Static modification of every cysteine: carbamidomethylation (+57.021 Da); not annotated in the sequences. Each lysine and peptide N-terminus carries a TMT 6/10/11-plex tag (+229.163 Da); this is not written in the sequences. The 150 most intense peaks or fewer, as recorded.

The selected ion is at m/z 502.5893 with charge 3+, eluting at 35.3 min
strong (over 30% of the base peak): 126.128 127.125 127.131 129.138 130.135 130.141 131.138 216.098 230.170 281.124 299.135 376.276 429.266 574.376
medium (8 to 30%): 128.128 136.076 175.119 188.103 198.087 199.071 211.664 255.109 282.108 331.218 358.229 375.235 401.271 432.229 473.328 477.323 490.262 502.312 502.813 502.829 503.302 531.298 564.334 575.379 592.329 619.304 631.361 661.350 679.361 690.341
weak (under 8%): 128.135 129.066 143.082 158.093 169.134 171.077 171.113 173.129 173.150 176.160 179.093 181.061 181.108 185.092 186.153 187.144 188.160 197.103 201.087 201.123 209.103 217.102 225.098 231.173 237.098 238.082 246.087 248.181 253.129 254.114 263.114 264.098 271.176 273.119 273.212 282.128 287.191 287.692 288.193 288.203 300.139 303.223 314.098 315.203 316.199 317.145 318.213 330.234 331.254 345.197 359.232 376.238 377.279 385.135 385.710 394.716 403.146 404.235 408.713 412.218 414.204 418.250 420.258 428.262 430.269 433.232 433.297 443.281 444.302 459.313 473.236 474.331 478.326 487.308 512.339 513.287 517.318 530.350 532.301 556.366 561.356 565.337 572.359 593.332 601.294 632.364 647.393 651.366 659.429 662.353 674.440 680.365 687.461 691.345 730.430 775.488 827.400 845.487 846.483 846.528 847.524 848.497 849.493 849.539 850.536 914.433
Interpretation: GAAYSHAEDSIR - 99%
Mods: only the fixed ones
Calculated mass: 1504.7473 Da
Precursor mass error: -0.8 ppm
Backbone bonds with an ion: 11 of 11
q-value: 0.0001
Source protein: 2-hydroxyacyl-CoA lyase 1 (Hacl1, Q9QXE0)
Residues: 226-237
Organism: Mus musculus
Measured neutral mass: 1504.746 Da
Fragment assignments:
reporter: 126.128
reporter: 127.125
reporter: 127.131
reporter: 128.128
reporter: 128.135
reporter: 129.138
reporter: 130.135
reporter: 130.141
reporter: 131.138
immonium Y: 136.076
y1-NH3: 158.093
y1: 175.119
intact tag: 230.170
intact tag isotope: 231.173
y2-NH3: 271.176
b1: 287.191
b1 isotope: 288.193
y2: 288.203
a2: 330.234
b2: 358.229
b2 isotope: 359.232
y3: 375.235
y3 isotope: 376.238
a3: 401.271
internal-AEDS: 403.146
b6^2: 408.713
y7^2: 414.204
b3: 429.266
b3 isotope: 430.269
y4-NH3: 473.236
y4: 490.262
a4: 564.334
a4 isotope: 565.337
b4: 592.329
b4 isotope: 593.332
y5-H2O: 601.294
y5: 619.304
a5: 651.366
b5-H2O: 661.350
b5-H2O isotope: 662.353
b5: 679.361
b5 isotope: 680.365
y6: 690.341
y6 isotope: 691.345
y7: 827.400
y8: 914.433

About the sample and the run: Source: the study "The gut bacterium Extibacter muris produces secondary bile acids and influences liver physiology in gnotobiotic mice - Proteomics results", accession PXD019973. Species of origin: Mus musculus. Sample conditions: material: liver. The protein sample was treated with trypsin for digestion. Acquisition instrument: Q Exactive HF.